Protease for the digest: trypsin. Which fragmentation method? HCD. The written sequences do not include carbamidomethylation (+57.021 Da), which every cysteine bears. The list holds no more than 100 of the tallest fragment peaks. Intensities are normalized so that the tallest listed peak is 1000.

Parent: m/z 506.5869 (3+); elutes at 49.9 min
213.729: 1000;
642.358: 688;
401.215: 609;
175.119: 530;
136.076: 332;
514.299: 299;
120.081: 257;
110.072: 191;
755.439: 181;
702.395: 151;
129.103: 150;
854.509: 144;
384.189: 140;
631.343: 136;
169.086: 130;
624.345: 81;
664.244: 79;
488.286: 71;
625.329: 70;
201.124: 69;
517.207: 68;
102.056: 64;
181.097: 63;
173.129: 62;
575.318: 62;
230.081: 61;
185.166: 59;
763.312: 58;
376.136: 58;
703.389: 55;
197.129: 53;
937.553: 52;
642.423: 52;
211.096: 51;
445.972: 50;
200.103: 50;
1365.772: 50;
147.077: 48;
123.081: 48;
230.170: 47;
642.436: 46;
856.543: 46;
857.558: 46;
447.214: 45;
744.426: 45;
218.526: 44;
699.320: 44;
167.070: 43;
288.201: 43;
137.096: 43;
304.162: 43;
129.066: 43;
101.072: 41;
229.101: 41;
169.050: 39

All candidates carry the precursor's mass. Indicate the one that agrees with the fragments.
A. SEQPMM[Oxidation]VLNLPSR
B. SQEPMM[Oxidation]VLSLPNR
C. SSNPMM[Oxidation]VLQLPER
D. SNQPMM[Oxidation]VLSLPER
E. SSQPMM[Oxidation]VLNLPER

Best fit: C

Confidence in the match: 85%
Could also be: SSNPM[Oxidation]MVLQLPER (prob. 15%)
Ions assigned, taking the likeliest candidate: 101.07 = Q immonium | 102.06 = E immonium | 147.08 = a(2) | 175.12 = y(1) | 229.10 = PM internal | 304.16 = y(2) | 376.14 = PMM[Oxidation] internal | 384.19 = y(3)-NH3 | 401.22 = y(3) | 514.30 = y(4) | 517.21 = b(5) | 624.35 = y(5)-H2O | 625.33 = y(5)-NH3 | 642.36 = y(5) | 664.24 = b(6) | 755.44 = y(6) | 763.31 = b(7) | 854.51 = y(7) | 937.55 = y(8)-CH4SO